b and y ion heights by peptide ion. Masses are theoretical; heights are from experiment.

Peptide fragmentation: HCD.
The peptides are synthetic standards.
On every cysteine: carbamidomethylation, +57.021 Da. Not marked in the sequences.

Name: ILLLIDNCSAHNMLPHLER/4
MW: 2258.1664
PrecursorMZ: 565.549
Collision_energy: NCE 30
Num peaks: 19
175.119 5 y1
227.175 71 b2
326.182 5 y5(2+)
340.259 16 b3
565.256 100 y14(3+)
573.795 4 y9(2+)
602.951 19 y15(3+)
609.314 4 y10(2+)
640.645 15 y16(3+)
651.357 47 y5
652.830 7 y11(2+)
678.340 4 y17(3+)
732.845 11 y12(2+)
789.867 18 y13(2+)
847.380 67 y14(2+)
903.922 64 y15(2+)
960.464 13 y16(2+)
1009.525 10 y8
1146.584 3 y9

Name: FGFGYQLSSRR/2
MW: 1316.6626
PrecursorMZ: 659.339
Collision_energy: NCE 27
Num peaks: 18
175.119 100 y1
205.097 33 b2
352.166 17 b3
409.187 20 b4
418.252 6 y3
455.249 12 y7(2+)
483.759 25 y8(2+)
505.284 18 y4
557.294 49 y9(2+)
572.250 14 b5
585.804 35 y10(2+)
618.368 22 y5
700.309 9 b6
746.427 16 y6
813.393 11 b7
900.425 8 b8
966.512 9 y8
1143.558 60 b10

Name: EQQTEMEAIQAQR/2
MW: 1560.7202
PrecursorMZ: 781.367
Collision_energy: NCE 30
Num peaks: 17
175.119 16 y1
258.108 23 b2
303.178 14 y2
374.215 37 y3
386.167 12 b3
487.215 2 b4
502.273 65 y4
615.357 36 y5
616.257 5 b5
686.394 61 y6
747.298 2 b6
815.437 61 y7
876.340 2 b7
946.477 100 y8
1075.520 54 y9
1176.568 69 y10
1304.626 29 y11

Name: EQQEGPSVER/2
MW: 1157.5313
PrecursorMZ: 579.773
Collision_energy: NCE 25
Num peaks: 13
175.119 10 y1
258.108 46 b2
304.162 28 y2
322.672 3 y6(2+)
386.167 6 b3
403.230 7 y3
451.222 23 y8(2+)
490.262 6 y4
515.210 3 b4
587.315 46 y5
644.336 100 y6
773.379 55 y7
901.437 54 y8

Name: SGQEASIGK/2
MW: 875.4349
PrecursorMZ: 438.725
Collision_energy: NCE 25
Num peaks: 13
145.061 42 b2
147.113 30 y1
204.134 52 y2
273.119 17 b3
317.218 12 y3
366.698 39 y7(2+)
395.209 12 y8(2+)
402.162 4 b4
404.250 31 y4
475.287 49 y5
604.330 100 y6
732.389 26 y7
789.410 15 y8

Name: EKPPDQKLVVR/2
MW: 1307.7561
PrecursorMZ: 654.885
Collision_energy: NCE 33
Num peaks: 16
175.119 7 y1
258.145 1 b2
355.198 1 b3
371.750 1 y6(2+)
373.256 1 y3
477.790 14 y8(2+)
486.340 1 y4
518.295 2 b9(2+)
526.317 100 y9(2+)
567.277 1 b5
590.364 2 y10(2+)
614.435 2 y5
742.493 4 y6
857.520 2 y7
954.573 11 y8
1051.626 16 y9

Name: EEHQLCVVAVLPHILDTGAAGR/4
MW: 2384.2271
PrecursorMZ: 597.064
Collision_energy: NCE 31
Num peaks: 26
175.119 4 y1
303.178 3 y3
396.151 2 b3
399.166 16 b6(2+)
431.236 7 y5
448.700 9 b7(2+)
498.234 3 b8(2+)
505.773 17 y10(2+)
524.210 4 b4
532.284 12 y6
533.753 4 b9(2+)
554.299 100 y11(2+)
610.841 23 y12(2+)
637.294 10 b5
647.311 8 y7
660.375 22 y13(2+)
695.894 63 y14(2+)
745.428 32 y15(2+)
760.395 22 y8
794.962 6 y16(2+)
797.325 23 b6
873.479 12 y9
896.393 27 b7
995.461 4 b8
1010.538 7 y10
1107.591 21 y11

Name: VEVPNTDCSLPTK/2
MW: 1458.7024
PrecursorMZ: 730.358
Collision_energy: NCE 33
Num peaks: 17
147.113 4 y1
229.118 100 b2
248.160 5 y2
328.187 6 b3
345.213 29 y3
353.184 1 y6(2+)
458.297 3 y4
545.329 4 y5
566.769 50 y10(2+)
616.303 7 y11(2+)
705.360 9 y6
820.387 6 y7
921.435 13 y8
1035.478 14 y9
1115.504 3 b10
1132.530 54 y10
1231.599 5 y11

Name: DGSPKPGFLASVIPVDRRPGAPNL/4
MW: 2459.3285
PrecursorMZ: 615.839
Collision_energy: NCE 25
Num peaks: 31
132.102 5 y1
173.056 9 b2
260.088 15 b3
343.198 2 y3
393.693 5 b8(2+)
440.759 10 y8(2+)
450.235 8 b9(2+)
485.753 5 b10(2+)
498.273 2 y9(2+)
568.309 2 y6
596.333 54 y11(2+)
639.310 5 b7
652.875 38 y12(2+)
659.374 5 y19(3+)
702.072 1 y20(3+)
702.410 25 y13(2+)
706.720 4 b21(3+)
734.423 20 y21(3+)
745.926 100 y14(2+)
763.434 5 y22(3+)
777.085 15 b23(3+)
781.444 93 y15(2+)
782.441 35 y23(3+)
786.378 40 b8
790.920 1 b16(2+)
837.986 7 y16(2+)
880.511 2 y8
899.462 15 b9
970.499 4 b10
988.557 16 y19(2+)
1057.531 2 b11

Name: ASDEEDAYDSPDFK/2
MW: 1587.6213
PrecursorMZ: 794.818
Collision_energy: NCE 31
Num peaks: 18
147.113 30 y1
159.076 29 b2
274.103 38 b3
294.181 55 y2
403.146 32 b4
409.208 11 y3
506.261 90 y4
532.189 17 b5
593.293 97 y5
647.216 11 b6
708.320 85 y6
718.253 10 b7
871.383 97 y7
942.420 77 y8
1057.447 100 y9
1186.490 69 y10
1315.532 14 y11
1430.559 23 y12

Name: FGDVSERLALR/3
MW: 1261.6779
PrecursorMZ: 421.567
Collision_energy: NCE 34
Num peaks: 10
175.119 25 y1
205.097 5 b2
288.203 2 y2
314.716 5 y5(2+)
320.124 4 b3
359.240 3 y3
422.754 10 y7(2+)
472.288 45 y8(2+)
529.801 25 y9(2+)
558.312 100 y10(2+)

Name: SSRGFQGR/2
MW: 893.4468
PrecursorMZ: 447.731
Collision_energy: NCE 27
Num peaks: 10
175.071 36 b2
175.119 64 y1
232.140 21 y2
331.172 37 b3
360.199 20 y3
507.267 15 y4
535.262 16 b5
564.289 100 y5
663.321 53 b6
720.342 54 b7

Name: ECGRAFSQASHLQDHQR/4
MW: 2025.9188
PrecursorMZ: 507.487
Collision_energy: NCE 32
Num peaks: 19
175.119 19 y1
220.622 8 y3(2+)
290.081 8 b2
303.178 13 y2
364.516 4 y9(3+)
398.707 14 y6(2+)
407.202 6 y10(3+)
436.213 13 y11(3+)
440.236 35 y3
467.236 47 y7(2+)
510.752 63 y8(2+)
546.271 98 y9(2+)
555.263 23 y4
579.956 100 y15(3+)
610.300 42 y10(2+)
633.299 58 y16(3+)
653.816 88 y11(2+)
683.322 30 y5
796.406 21 y6

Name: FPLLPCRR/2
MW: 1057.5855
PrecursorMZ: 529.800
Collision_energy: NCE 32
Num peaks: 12
175.119 58 y1
245.128 32 b2
294.655 8 y4(2+)
351.197 14 y5(2+)
358.213 34 b3
407.739 10 y6(2+)
456.266 100 y7(2+)
471.297 19 b4
588.303 49 y4
701.388 12 y5
814.472 11 y6
884.481 14 b7